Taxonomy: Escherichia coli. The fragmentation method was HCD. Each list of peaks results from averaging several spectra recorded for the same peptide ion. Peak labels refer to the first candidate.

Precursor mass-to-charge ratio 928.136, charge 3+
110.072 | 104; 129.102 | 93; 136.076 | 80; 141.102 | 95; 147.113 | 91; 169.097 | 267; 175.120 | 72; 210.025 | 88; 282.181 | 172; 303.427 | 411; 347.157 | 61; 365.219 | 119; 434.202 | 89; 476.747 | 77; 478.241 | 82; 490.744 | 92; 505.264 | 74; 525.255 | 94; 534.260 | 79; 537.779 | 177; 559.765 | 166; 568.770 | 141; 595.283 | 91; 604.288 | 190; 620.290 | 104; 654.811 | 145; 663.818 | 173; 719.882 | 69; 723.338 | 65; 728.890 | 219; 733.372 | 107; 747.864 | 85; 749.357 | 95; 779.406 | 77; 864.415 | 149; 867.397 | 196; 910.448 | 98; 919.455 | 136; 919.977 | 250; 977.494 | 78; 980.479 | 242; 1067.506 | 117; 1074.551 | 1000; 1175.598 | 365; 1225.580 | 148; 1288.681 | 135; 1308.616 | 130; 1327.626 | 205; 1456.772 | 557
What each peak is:
ion	m/z
y10	1074.55
y14	1456.77
y11	1175.60
b2	169.10
b11	980.48
y14^2+	728.89
b10	867.40
b14-H2O^2+	604.29
y10^2+	537.78
b15^2+	663.82
int(PAL)	282.18
y8	864.42
b14	1225.58
b15-H2O^2+	654.81
b13-H2O^2+	568.77
y12	1288.68
b15-H2O	1308.62
b12	1067.51
y7	733.37
imm. H	110.07
y6	620.29
a2	141.10
b12-H2O^2+	525.26
y1-H2O	129.10
b11^2+	490.74
y1	147.11
b10^2+	434.20
b17^2+	747.86
b5	478.24
b12^2+	534.26
y9	977.49
y5	505.26
y14-H2O^2+	719.88
b8	723.34
int(SSAT)	347.16
Top hit: PAHTATGSSGISSATPALTPLMLDEATGK (prob. 99%)
Monoisotopic mass: 2781.3855 Da | Intensity explained: 75% | Order not fixed by the main ion series: P1-A2, H3-A5, T6-S8, S9-G10, S13-A14, P16-A17, E25-G28